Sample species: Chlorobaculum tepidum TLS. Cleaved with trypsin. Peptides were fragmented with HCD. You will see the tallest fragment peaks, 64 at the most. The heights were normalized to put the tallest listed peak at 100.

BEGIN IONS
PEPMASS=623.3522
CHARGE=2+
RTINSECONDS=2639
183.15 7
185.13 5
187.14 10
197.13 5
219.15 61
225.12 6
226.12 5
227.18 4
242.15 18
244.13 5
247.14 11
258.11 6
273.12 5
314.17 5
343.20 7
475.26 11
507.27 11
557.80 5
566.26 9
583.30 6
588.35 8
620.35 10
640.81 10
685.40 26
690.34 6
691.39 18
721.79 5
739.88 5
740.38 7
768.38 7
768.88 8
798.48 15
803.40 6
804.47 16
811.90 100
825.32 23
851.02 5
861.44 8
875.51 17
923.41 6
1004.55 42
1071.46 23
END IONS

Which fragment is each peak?
507.27 -> y4+, 620.35 -> y5+, 691.39 -> y6+, 804.47 -> y7+, 875.51 -> y8+, 1004.55 -> y9+, 242.15 -> b2+, 557.80 -> y10-H2O++, 225.12 -> b2-NH3+, 314.17 -> EAL internal

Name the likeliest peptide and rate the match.
1) LQEALALFANR, probability 99%

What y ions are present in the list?
y4, y5, y6, y7, y8 and y9.

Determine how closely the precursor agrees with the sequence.
Referenced to the computed m/z of 623.3511, the error is +1.7 ppm.

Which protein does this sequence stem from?
Glycogen synthase (glgA, Q8KAY6), residues 445 to 455.

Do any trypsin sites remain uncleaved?
Missed sites: 0.